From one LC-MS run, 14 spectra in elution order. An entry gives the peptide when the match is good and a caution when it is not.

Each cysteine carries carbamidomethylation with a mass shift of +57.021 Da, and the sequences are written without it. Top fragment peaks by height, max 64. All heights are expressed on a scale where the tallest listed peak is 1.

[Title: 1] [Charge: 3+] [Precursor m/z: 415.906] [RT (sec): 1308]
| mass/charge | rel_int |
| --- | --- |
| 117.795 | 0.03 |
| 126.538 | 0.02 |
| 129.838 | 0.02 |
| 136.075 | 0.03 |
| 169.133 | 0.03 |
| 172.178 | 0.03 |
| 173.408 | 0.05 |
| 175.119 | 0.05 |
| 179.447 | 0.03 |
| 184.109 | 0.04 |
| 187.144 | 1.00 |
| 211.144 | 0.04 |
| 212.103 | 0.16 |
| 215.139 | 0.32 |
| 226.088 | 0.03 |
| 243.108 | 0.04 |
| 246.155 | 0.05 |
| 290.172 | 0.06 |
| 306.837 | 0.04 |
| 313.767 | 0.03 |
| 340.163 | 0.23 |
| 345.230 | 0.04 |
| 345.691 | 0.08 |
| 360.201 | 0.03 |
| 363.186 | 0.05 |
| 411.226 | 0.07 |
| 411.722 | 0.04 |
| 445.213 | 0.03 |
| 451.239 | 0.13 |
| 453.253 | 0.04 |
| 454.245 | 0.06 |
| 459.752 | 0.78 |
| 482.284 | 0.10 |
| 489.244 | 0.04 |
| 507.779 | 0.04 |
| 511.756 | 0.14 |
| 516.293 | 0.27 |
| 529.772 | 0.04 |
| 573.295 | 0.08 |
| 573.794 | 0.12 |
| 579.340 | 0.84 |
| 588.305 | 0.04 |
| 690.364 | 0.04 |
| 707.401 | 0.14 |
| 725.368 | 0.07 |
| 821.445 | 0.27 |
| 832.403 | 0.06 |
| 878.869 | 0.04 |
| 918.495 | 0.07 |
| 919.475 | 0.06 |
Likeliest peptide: TILPNQPHVAR
Reliability: confident, 99%
Also possible: n/a
Backbone bonds with an ion: 9 of 10
Precursor neutral mass: 1244.696 Da
Fragment ions:
175.119,y1
246.155,y2
345.230,y3
482.284,y4
579.340,y5
290.172,y5++
707.401,y6
821.445,y7
411.226,y7++
918.495,y8
459.752,y8++
306.837,y8+++
516.293,y9++
215.139,b2
690.364,y6-NH3
345.691,y6-NH3++
451.239,y8-NH3++
507.779,y9-NH3++
187.144,a2
184.109,int PN-CO
211.144,int LP
212.103,int PN
243.108,int NQ
340.163,int PNQ

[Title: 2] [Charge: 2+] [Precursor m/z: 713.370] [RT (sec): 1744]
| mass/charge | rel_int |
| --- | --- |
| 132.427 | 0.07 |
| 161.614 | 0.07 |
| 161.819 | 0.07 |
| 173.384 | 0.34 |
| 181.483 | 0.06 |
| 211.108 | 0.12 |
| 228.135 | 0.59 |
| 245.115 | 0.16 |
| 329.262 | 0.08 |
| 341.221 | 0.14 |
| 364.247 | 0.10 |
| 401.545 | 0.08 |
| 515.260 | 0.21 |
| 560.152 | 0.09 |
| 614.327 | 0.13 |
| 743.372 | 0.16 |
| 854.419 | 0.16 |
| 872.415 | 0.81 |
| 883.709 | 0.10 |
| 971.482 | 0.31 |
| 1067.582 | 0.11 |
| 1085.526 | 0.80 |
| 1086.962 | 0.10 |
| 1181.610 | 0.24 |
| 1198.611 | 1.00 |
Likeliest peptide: VQLNVEEVRNPE
Reliability: confident, 99%
Also possible: n/a
Backbone bonds with an ion: 9 of 11
Precursor neutral mass: 1424.725 Da
Fragment ions:
245.115,y2
515.260,y4
614.327,y5
743.372,y6
872.415,y7
971.482,y8
1085.526,y9
1198.611,y10
228.135,b2
341.221,b3
1067.582,b9
211.108,b2-NH3

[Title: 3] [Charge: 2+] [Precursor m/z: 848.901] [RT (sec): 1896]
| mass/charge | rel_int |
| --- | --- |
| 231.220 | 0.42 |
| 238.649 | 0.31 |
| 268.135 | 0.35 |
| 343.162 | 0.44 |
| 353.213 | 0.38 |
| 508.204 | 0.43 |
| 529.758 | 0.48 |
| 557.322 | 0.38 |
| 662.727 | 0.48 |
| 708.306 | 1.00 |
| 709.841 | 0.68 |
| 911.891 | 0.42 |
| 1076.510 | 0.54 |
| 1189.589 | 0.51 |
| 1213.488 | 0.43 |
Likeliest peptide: GHGAGAGEAPATVLNDIM[+15.9949]
Reliability: possible, 60%
Also possible: n/a
Precursor neutral mass: 1695.787 Da
Fragment ions:
508.204,y4
708.306,b9
1076.510,b13
1189.589,b14
709.841,b16++
529.758,b13-H2O++
343.162,int LND

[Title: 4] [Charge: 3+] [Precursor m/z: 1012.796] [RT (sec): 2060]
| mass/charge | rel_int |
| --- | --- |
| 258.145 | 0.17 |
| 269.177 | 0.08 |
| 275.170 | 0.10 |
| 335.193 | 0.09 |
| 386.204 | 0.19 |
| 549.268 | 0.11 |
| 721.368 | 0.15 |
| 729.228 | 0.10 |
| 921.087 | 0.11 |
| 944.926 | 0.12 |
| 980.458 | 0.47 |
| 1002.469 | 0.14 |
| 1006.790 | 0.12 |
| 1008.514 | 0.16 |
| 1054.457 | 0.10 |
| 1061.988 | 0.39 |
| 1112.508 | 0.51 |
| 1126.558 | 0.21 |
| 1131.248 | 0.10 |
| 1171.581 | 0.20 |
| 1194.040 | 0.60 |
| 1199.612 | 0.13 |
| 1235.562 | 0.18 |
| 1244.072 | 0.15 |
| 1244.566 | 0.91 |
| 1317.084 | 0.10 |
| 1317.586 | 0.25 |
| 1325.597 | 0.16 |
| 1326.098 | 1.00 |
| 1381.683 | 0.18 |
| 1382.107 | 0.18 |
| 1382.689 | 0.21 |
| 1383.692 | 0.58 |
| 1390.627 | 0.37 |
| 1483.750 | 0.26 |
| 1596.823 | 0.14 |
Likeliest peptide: SGLQYTYTYATNYSHN[+0.9840]YTSVSEGLTSK
Reliability: possible, 45%
Also possible: SGLQYTYTYATN[+0.9840]YSHNYTSVSEGLTSK [possible, 40%]
Precursor neutral mass: 3035.366 Da
Fragment ions (top candidate):
335.193,y3
721.368,y7
1008.514,y10
1171.581,y11
944.926,y17++
980.458,y18++
1061.988,y19++
1112.508,y20++
1194.040,y21++
1244.566,y22++
1326.098,y23++
258.145,b3
386.204,b4
549.268,b5
1235.562,y22-H2O++
1317.084,y23-H2O++
1317.586,y23-NH3++
1006.790,p-H2O+++

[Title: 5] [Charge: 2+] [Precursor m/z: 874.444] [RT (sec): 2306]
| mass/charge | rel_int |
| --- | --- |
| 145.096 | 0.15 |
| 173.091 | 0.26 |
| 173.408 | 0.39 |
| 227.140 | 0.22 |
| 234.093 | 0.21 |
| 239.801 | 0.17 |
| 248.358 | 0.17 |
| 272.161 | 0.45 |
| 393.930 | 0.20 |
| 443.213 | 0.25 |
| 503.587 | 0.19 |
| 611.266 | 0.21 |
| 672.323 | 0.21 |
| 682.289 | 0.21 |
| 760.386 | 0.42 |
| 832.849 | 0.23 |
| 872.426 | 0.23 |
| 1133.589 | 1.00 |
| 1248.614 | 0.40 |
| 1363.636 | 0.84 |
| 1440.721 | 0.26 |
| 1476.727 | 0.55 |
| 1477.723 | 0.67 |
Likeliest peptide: TAVLDDPYILYYSSK
Reliability: probable, 90%
Also possible: n/a
Backbone bonds with an ion: 6 of 14
Precursor neutral mass: 1746.873 Da
Fragment ions:
760.386,y6
1133.589,y9
1248.614,y10
1363.636,y11
1476.727,y12
173.091,b2
272.161,b3
145.096,a2
443.213,int VLDD
1477.723,y12 13C

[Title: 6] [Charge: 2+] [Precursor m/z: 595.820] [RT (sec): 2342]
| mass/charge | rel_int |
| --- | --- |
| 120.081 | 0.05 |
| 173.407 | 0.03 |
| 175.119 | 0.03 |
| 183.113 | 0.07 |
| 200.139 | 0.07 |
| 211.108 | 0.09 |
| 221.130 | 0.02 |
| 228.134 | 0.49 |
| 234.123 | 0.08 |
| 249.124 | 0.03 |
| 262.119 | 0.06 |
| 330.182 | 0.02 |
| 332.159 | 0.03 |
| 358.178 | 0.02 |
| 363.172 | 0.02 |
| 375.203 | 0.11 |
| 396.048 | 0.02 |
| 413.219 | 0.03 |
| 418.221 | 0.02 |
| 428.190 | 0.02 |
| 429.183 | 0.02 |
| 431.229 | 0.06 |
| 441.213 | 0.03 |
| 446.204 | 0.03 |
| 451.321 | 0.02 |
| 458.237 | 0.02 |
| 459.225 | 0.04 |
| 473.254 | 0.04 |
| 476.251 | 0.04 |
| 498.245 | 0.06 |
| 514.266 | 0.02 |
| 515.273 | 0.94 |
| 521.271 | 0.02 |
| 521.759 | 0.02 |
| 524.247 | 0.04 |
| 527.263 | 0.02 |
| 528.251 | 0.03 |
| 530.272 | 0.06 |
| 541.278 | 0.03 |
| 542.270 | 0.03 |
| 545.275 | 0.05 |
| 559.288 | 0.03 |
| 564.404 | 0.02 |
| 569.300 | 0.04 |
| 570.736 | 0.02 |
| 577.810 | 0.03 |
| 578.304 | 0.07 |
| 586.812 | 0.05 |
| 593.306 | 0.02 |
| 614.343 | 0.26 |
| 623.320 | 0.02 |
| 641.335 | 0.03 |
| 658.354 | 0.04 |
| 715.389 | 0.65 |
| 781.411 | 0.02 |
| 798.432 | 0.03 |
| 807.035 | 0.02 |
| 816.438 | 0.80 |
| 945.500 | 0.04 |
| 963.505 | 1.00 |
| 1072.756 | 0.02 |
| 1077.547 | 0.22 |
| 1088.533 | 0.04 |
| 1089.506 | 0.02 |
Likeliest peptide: INFTTVPGWR
Reliability: confident, 99%
Also possible: n/a
Backbone bonds with an ion: 8 of 9
Precursor neutral mass: 1189.625 Da
Fragment ions:
175.119,y1
418.221,y3
515.273,y4
614.343,y5
715.389,y6
816.438,y7
963.505,y8
1077.547,y9
228.134,b2
375.203,b3
476.251,b4
498.245,y4-NH3
798.432,y7-H2O
945.500,y8-H2O
473.254,y8-H2O++
530.272,y9-H2O++
211.108,b2-NH3
358.178,b3-NH3
458.237,b4-H2O
459.225,b4-NH3
559.288,b5-H2O
658.354,b6-H2O
200.139,a2
586.812,p-H2O++
221.130,int FT-CO
234.123,int NF-CO
249.124,int FT
262.119,int NF
120.081,Imm-F

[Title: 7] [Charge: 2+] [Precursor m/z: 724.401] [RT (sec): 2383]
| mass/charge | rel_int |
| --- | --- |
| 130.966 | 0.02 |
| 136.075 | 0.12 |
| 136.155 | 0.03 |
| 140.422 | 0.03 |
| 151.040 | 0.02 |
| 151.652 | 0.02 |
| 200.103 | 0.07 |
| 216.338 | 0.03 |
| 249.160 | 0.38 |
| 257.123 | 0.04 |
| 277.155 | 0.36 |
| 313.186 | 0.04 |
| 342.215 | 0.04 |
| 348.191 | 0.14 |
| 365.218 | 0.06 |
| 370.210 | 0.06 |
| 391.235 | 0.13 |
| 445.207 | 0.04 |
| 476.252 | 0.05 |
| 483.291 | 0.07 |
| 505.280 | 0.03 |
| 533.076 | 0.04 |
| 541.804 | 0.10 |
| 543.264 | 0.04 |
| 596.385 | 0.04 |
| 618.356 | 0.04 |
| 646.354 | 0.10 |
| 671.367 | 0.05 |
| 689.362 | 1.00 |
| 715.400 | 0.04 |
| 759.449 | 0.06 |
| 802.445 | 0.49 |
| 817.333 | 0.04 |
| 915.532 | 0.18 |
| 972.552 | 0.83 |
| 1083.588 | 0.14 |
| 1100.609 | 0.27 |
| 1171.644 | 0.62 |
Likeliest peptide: YLAQGLLPSNPFK
Reliability: confident, 99%
Also possible: n/a
Backbone bonds with an ion: 8 of 12
Precursor neutral mass: 1446.787 Da
Fragment ions:
391.235,y3
505.280,y4
689.362,y6
802.445,y7
915.532,y8
972.552,y9
1100.609,y10
1171.644,y11
277.155,b2
348.191,b3
476.252,b4
646.354,b6
759.449,b7
1083.588,y10-NH3
541.804,y10-H2O++
249.160,a2
715.400,p-H2O++
200.103,int AQ
257.123,int AQG
313.186,int LAQ
370.210,int LAQG
136.075,Imm-Y

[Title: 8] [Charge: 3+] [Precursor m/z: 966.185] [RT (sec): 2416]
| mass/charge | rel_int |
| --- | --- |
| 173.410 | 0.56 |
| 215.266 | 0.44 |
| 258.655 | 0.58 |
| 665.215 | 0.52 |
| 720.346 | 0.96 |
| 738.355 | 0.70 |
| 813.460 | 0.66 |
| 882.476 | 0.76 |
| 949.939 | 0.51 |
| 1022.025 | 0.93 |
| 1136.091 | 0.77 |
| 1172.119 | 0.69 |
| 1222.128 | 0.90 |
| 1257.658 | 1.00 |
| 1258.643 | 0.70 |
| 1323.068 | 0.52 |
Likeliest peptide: VALVATAIDPELHPAN[+0.9840]EVLEPVASAVGGR
Reliability: possible, 50%
Also possible: n/a
Precursor neutral mass: 2895.533 Da
Fragment ions:
813.460,y9
1022.025,y20++
1136.091,y22++
1222.128,y24++
1257.658,y25++

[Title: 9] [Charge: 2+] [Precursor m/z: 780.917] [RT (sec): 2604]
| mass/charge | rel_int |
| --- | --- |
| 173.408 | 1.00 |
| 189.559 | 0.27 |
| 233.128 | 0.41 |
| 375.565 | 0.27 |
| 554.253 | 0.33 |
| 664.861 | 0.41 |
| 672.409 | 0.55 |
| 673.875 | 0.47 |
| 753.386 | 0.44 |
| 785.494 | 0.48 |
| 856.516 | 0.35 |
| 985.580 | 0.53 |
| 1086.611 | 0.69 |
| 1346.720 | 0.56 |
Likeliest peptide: DVPYTEALADVLVR
Reliability: probable, 90%
Also possible: n/a
Backbone bonds with an ion: 6 of 13
Precursor neutral mass: 1559.819 Da
Fragment ions:
672.409,y6
785.494,y7
856.516,y8
985.580,y9
1086.611,y10
1346.720,y12
673.875,y12++
664.861,y12-H2O++

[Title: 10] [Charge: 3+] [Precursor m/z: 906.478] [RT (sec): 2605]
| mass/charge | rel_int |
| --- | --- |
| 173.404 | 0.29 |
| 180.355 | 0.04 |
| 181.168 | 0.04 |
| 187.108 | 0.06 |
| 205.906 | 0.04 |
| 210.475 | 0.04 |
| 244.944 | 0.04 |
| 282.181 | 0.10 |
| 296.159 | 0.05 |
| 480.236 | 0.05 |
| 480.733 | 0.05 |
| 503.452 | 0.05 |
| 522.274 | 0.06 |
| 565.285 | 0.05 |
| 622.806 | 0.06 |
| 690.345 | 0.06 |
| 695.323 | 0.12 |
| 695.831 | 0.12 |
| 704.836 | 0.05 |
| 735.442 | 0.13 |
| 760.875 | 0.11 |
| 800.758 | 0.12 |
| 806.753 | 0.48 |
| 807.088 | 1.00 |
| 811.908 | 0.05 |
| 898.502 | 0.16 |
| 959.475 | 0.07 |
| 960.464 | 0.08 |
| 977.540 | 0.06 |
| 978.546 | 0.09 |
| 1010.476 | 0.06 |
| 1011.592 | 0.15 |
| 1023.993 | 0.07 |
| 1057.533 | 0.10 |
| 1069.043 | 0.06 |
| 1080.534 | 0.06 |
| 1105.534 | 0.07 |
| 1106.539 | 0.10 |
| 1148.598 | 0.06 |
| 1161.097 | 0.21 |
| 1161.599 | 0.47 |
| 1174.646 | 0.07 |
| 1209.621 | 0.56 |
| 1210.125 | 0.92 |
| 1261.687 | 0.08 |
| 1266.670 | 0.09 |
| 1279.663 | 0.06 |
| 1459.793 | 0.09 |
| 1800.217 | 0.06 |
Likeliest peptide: VSLPPSPLQHDSPTSYLYFTNLLK
Reliability: probable, 90%
Also possible: n/a
Backbone bonds with an ion: 10 of 23
Precursor neutral mass: 2716.412 Da
Fragment ions:
735.442,y6
898.502,y7
1011.592,y8
1174.646,y9
1261.687,y10
1459.793,y12
1069.043,y18++
1161.097,y20++
1209.621,y21++
806.753,y21+++
187.108,b2
282.181,b3-H2O
807.088,y21+++ 13C
1161.599,y20++ 13C
1210.125,y21++ 13C

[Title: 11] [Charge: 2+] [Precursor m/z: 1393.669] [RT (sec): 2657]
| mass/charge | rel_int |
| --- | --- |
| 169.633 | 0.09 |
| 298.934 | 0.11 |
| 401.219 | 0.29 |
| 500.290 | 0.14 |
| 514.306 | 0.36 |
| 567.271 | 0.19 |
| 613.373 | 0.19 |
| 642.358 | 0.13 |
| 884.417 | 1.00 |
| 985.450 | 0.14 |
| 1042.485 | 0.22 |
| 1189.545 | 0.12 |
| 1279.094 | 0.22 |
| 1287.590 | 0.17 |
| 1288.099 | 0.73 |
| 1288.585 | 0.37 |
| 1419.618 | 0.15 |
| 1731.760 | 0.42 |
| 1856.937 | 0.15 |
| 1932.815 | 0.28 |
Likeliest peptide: VIPGFVIQGGSPTNN[+0.9840]DFGTPGYSFADK
Reliability: possible, 60%
Also possible: VIPGFVIQGGSPTN[+0.9840]NDFGTPGYSFADK [unlikely, 25%]
Precursor neutral mass: 2785.323 Da
Fragment ions (top candidate):
567.271,y5
884.417,y8
985.450,y9
1042.485,y10
1189.545,y11
1419.618,y13
1731.760,y16
1932.815,y19
1287.590,y25++
514.306,b5
613.373,b6
1279.094,y25-NH3++
401.219,int PGFV
642.358,int PGFVIQ

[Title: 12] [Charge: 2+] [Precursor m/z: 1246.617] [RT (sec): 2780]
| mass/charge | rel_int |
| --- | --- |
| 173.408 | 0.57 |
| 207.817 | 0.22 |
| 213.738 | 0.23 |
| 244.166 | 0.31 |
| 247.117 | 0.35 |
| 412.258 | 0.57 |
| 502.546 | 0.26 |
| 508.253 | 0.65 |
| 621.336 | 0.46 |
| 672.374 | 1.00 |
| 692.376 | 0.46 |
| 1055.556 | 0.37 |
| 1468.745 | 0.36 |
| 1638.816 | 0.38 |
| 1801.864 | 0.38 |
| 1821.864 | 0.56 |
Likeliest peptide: VAQ[+0.9840]HAIAYFEDWFQIPYPAPK
Reliability: likely, 80%
Also possible: n/a
Precursor neutral mass: 2491.219 Da
Fragment ions:
244.166,y2
412.258,y4
672.374,y6
508.253,b5
621.336,b6
692.376,b7

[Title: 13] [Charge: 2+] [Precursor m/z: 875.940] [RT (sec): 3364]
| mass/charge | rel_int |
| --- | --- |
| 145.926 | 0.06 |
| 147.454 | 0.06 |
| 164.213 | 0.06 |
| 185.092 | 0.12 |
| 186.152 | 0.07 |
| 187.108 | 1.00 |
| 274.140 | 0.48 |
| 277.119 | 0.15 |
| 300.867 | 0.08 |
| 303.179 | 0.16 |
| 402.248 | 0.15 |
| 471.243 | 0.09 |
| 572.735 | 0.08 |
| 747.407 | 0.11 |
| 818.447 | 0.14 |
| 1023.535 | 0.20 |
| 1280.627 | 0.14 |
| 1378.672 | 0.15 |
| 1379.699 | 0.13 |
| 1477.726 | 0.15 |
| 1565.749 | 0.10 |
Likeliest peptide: FELPFLASAMDGVVSPA
Reliability: probable, 90%
Also possible: n/a
Backbone bonds with an ion: 6 of 16
Precursor neutral mass: 1749.865 Da
Fragment ions:
187.108,y2
274.140,y3
277.119,b2
747.407,b6
818.447,b7
1378.672,b13
1477.726,b14
185.092,int SP

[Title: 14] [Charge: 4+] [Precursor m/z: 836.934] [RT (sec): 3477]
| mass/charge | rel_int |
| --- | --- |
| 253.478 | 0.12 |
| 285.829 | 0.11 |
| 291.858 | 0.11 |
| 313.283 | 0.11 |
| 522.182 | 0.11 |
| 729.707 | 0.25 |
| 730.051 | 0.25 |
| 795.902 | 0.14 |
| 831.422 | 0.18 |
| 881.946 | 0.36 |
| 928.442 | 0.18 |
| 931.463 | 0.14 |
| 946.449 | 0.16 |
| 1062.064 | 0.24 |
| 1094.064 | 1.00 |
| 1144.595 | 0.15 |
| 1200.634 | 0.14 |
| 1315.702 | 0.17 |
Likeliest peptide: SIADEVTMVIVPDLVTAATRPDGTIDLAM[+15.9949]WK
Reliability: possible, 45%
Also possible: SIADEVTMVIVPDLVTAATRPDGTIDLAMW[+15.9949]K [unlikely, 10%]
Precursor neutral mass: 3343.707 Da
Fragment ions (top candidate):
795.902,y14++
831.422,y15++
881.946,y16++
931.463,y17++
1094.064,y20++
729.707,y20+++
946.449,b9
1062.064,y20-CH4SO++
928.442,b9-H2O

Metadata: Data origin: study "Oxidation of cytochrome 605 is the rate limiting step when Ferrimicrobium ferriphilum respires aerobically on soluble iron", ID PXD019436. Source species: Ferrimicrobium acidiphilum DSM 19497. The digesting enzyme was trypsin. Fragment spectra were generated by HCD and measured on Orbitrap Fusion.